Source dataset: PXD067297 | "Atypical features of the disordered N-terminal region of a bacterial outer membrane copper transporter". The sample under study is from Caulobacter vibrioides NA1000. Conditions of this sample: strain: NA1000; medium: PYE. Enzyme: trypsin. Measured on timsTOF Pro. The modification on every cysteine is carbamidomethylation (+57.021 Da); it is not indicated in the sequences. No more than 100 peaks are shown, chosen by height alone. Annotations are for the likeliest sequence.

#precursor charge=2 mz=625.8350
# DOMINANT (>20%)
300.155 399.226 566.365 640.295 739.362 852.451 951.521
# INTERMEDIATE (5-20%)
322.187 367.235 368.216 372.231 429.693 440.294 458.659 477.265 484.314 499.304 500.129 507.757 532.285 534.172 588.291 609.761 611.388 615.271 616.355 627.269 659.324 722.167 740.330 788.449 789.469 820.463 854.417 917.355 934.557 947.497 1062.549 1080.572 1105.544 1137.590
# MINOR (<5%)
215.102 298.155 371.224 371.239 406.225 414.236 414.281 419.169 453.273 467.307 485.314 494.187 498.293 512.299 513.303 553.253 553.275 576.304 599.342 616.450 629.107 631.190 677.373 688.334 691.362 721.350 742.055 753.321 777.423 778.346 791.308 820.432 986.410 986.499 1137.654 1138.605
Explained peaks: 300.16 [b3]; 399.23 [b4]; 406.23 [y4]; 484.31 [a5]; 485.31 [a5+i]; 512.30 [b5]; 513.30 [b5+i]; 553.28 [y5]; 576.30 [y6-64]; 611.39 [b6]; 640.30 [y6]; 721.35 [y7-18]; 739.36 [y7]; 788.45 [y8-64]; 852.45 [y8]; 951.52 [y9]; 1062.55 [y10-18]; 1080.57 [y10]; 1137.59 [y11]
Peptide: LGEVLVSM(ox)SATK (99%)
Modified residues: oxidation on M8; Molecular formula: C53H95N13O19S; Precursor mass error: -2.7 ppm; Cleavages seen: 8 of 11; Taxon: Caulobacter vibrioides